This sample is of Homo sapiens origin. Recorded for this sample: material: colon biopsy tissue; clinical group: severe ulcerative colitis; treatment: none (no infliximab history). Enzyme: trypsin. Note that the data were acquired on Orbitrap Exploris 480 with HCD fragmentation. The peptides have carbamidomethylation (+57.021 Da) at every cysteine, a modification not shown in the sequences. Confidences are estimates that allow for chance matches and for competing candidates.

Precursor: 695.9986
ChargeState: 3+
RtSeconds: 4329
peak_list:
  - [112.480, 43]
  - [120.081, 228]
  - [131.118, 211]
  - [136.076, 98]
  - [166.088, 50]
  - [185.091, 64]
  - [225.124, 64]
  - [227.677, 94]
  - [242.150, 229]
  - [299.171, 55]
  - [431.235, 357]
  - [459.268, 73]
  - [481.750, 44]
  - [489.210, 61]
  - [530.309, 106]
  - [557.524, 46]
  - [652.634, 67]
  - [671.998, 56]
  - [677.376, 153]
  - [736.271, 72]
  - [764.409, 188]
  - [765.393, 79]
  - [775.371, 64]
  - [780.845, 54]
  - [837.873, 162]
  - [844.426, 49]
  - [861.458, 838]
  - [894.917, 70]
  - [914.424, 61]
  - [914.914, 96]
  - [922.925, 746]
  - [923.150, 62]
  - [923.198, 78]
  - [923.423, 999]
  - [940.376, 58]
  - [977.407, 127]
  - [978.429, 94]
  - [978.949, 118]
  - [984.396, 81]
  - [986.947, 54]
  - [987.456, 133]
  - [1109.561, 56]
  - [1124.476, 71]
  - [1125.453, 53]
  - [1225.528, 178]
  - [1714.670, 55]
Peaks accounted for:
923.423	y17²⁺ 13C
861.458	y8
922.925	y17²⁺
431.235	y8²⁺
242.150	b2
120.081	imm(F)
764.409	y7
1225.528	b11
837.873	y15²⁺
677.376	y6
977.407	b9
530.309	y5
978.429	y18-NH3²⁺
459.268	y4
1124.476	b10
185.091	PS internal
225.124	b2-NH3
914.424	y17-NH3²⁺
1109.561	y10
299.171	b3
986.947	y18²⁺
780.845	y14²⁺
844.426	y8-NH3
481.750	y9²⁺
Peptide: LQGINCGPDFTPSFANLGR plus a sodium ion in place of a proton (+21.982 Da), site not determined - probable, 90%
Source protein: Eukaryotic translation initiation factor 4 gamma 1 (EIF4G1, Q04637)
Protein's organism: Homo sapiens
Observed mass: 2084.974 Da